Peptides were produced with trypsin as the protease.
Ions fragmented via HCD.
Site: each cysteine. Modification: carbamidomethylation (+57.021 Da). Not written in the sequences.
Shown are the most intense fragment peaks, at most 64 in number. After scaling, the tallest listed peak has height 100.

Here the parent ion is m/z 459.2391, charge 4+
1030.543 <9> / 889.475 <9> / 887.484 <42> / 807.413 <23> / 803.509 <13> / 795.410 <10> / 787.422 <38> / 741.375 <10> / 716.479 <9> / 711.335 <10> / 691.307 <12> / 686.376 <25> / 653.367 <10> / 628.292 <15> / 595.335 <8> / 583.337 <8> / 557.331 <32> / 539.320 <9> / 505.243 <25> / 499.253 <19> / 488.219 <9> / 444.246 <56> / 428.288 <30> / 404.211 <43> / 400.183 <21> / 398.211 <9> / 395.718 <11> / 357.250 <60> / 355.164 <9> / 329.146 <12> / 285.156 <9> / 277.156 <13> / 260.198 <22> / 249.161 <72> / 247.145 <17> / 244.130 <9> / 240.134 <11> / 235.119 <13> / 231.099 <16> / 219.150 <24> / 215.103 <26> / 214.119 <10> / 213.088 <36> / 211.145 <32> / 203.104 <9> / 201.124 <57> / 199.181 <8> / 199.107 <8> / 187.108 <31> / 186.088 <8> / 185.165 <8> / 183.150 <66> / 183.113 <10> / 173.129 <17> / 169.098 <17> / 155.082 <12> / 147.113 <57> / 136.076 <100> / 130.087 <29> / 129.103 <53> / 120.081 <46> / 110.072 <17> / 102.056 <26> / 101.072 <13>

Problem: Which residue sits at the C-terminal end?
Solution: Lysine, i.e. K.

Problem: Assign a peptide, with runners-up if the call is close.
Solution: VFSNGADLSGVTEEAPLK, probability 99%

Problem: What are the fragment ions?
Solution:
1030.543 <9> y10 / 889.475 <9> ? / 887.484 <42> ? / 807.413 <23> ? / 803.509 <13> ? / 795.410 <10> ? / 787.422 <38> y7 / 741.375 <10> ? / 716.479 <9> ? / 711.335 <10> ? / 691.307 <12> b7 / 686.376 <25> y6 / 653.367 <10> ? / 628.292 <15> ? / 595.335 <8> ? / 583.337 <8> ? / 557.331 <32> y5 / 539.320 <9> y5-H2O / 505.243 <25> b5 / 499.253 <19> ? / 488.219 <9> b5-NH3 / 444.246 <56> ? / 428.288 <30> y4 / 404.211 <43> ? / 400.183 <21> ? / 398.211 <9> ? / 395.718 <11> ? / 357.250 <60> y3 / 355.164 <9> ? / 329.146 <12> ? / 285.156 <9> ? / 277.156 <13> ? / 260.198 <22> y2 / 249.161 <72> ? / 247.145 <17> b2 / 244.130 <9> int. SGV / 240.134 <11> ? / 235.119 <13> ? / 231.099 <16> ? / 219.150 <24> a2 / 215.103 <26> ? / 214.119 <10> ? / 213.088 <36> ? / 211.145 <32> ? / 203.104 <9> ? / 201.124 <57> ? / 199.181 <8> ? / 199.107 <8> ? / 187.108 <31> ? / 186.088 <8> ? / 185.165 <8> ? / 183.150 <66> ? / 183.113 <10> ? / 173.129 <17> ? / 169.098 <17> ? / 155.082 <12> ? / 147.113 <57> y1 / 136.076 <100> ? / 130.087 <29> y1-NH3 / 129.103 <53> y1-H2O / 120.081 <46> immonium F / 110.072 <17> ? / 102.056 <26> immonium E / 101.072 <13> ?

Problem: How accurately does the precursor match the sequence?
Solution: Taking 459.2362 as the calculated m/z, the error equals +6.4 ppm.